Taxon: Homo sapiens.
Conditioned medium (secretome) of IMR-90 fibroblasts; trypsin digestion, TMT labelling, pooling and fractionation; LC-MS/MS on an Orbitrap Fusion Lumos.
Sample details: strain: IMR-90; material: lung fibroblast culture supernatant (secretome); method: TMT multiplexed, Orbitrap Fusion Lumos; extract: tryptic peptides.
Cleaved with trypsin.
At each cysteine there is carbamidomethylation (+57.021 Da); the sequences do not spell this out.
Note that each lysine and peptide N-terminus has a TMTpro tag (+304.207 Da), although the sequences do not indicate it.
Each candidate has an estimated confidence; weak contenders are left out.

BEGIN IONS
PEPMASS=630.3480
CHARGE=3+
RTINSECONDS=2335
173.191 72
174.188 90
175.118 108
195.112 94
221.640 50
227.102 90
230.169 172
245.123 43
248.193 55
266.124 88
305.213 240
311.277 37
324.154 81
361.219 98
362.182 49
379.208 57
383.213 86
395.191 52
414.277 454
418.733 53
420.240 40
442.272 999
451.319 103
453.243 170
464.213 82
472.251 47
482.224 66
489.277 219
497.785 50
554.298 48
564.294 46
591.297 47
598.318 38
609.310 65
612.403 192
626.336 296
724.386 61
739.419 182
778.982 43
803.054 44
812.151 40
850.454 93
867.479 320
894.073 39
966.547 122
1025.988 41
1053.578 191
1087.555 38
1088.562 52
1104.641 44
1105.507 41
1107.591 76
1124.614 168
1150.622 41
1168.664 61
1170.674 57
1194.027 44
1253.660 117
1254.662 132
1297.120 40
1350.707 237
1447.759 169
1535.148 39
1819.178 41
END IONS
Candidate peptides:
- HPPEASVQIHQVSR: 99%
Formula: C76[13C]7H134N24[15N]2O24; Calculated mass: 1888.0240 Da; Share of listed intensity explained: 76%; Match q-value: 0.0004; Protein: Latent-transforming growth factor beta-binding protein 1 (LTBP1, Q14766); Organism: Homo sapiens; Measured neutral mass: 1888.022 Da
Fragment annotation: b1 = 442.27; a1 = 414.28; y7 = 867.48; y5 = 626.34; cleaved tag = 305.21; y12 = 1350.71; y4 = 489.28; y9 = 1053.58; y6 = 739.42; b6-18^2+ = 453.24; y13 = 1447.76; y10 = 1124.61; y11 M+1 = 1254.66; y8 = 966.55; y11 = 1253.66; y1 = 175.12; y3 = 361.22; internal PP = 195.11; y7-17 = 850.45; internal PE = 227.10; internal HQ = 266.12; b4^2+ = 383.21; internal PPE = 324.15; y10-17 = 1107.59; internal PPEAS = 482.22; y5-17 = 609.31; y13^2+ = 724.39; internal QIH = 379.21; b5^2+ = 418.73; internal PPEA = 395.19; b1^2+ = 221.64; y10-17^2+ = 554.30; y4-17 = 472.25; y2-17 = 245.12; b8 = 1150.62